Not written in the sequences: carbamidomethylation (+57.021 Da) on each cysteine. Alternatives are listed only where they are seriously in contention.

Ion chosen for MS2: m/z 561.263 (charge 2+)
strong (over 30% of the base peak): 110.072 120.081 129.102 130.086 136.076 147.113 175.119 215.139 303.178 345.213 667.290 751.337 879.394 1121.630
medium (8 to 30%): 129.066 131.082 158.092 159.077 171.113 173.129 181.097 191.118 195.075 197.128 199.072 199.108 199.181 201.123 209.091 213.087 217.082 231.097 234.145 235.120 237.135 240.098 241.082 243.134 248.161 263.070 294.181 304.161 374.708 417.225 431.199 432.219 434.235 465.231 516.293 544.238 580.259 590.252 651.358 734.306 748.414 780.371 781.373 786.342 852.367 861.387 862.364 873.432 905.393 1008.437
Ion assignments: {"y1-NH3+": 158.092, "y1+": 175.119, "a2+": 215.139, "b2+": 243.134, "y2+": 303.178, "y6-H2O++": 431.199, "y3+": 432.219, "b4-NH3+": 544.238, "y5-NH3+": 734.306, "y5+": 751.337, "y6-H2O+": 861.387, "y6-NH3+": 862.364, "y6+": 879.394, "y7+": 1008.437}
First choice: LEQW(+3.99)EEQR (0.90)
Modifications: oxidation to kynurenine on W4
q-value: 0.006
Residues the ladder does not order: W4-E5

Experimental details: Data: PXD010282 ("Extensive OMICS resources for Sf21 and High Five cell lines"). Organisms in this study: Spodoptera frugiperda and Trichoplusia ni. Experimental condition: strain: Sf21; material: cells; extract: tryptic peptides, high pH reversed-phase prefractionated; method: MaxQuant Andromeda peak list, HCD FTMS. Protease for the digest: trypsin. The software merged each recognised isotope cluster into one peak at charge 1.